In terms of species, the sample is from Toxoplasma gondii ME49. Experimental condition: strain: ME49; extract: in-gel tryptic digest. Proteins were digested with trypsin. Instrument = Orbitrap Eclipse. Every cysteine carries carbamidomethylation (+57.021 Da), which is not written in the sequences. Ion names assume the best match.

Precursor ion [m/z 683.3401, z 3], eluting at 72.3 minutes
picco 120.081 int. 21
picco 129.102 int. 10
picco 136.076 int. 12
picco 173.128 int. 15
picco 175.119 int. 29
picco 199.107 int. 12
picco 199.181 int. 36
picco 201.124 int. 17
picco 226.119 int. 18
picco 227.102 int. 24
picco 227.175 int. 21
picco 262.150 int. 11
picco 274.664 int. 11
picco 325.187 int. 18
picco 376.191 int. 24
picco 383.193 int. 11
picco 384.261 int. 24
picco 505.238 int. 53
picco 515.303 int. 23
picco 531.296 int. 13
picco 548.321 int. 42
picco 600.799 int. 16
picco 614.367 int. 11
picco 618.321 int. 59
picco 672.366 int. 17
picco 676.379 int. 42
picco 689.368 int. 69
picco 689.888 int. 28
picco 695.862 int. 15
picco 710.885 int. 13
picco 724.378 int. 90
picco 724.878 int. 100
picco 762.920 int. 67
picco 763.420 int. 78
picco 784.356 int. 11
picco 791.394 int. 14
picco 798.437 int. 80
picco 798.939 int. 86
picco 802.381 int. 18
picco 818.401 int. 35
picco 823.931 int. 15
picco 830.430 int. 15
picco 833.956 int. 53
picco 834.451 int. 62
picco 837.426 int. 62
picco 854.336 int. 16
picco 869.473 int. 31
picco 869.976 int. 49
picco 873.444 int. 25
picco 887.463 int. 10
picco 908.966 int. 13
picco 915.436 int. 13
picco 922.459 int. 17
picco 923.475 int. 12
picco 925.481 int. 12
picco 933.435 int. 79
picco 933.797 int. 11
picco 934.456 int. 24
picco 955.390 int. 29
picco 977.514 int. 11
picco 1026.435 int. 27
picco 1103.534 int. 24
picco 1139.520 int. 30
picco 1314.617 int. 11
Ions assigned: 175.12 y1 | 262.15 y2 | 376.19 y3 | 505.24 y4 | 618.32 y5 | 689.37 y6 | 818.40 y7 | 933.44 y8 | 1103.53 y10 | 600.80 y11++ | 1314.62 y13 | 201.12 b2 | 791.39 b8 | 915.44 y18-H2O++ | 173.13 a2 | 325.19 internal GPGL | 383.19 internal PGLD | 136.08 imm. Y
ID: LSPATYTGGPGLDEALENSR
Certainty: 90%
Molecular formula: C87H138N24O33 | Error: +6.2 ppm | Matched intensity: 26% | Cleavages seen: 13 of 19 | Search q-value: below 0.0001 | Species: Toxoplasma gondii | Order not fixed by the main ion series: L1-S2, P3-T7, G11-L12